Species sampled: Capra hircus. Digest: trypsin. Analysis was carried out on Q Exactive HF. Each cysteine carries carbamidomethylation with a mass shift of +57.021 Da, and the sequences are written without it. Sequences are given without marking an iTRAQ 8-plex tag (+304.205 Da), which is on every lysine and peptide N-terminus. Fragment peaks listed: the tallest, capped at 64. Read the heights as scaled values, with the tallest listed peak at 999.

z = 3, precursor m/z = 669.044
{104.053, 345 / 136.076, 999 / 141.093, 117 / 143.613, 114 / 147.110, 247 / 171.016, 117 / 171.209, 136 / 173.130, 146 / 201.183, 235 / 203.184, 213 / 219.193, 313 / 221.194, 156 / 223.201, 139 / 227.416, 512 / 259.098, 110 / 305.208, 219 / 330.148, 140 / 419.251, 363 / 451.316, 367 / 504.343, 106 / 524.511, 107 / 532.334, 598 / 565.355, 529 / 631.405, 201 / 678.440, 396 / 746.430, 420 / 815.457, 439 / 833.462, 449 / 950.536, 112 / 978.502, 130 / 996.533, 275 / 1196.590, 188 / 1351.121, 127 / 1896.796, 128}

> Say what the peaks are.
[(104.05, "imm M"), (136.08, "imm Y"), (419.25, "b1"), (451.32, "y1"), (504.34, "a2"), (532.33, "b2"), (565.36, "y2"), (631.41, "b3"), (678.44, "y3"), (746.43, "b4"), (815.46, "b5-H2O"), (833.46, "b5"), (978.50, "b6-H2O"), (996.53, "b6"), (1196.59, "b8-H2O")]

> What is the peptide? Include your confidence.
NLVDSYMSIINK
Confidence: very high

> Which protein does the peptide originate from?
Dynamin-3 (DNM3, A0A8C2RK35), residues 688 to 699.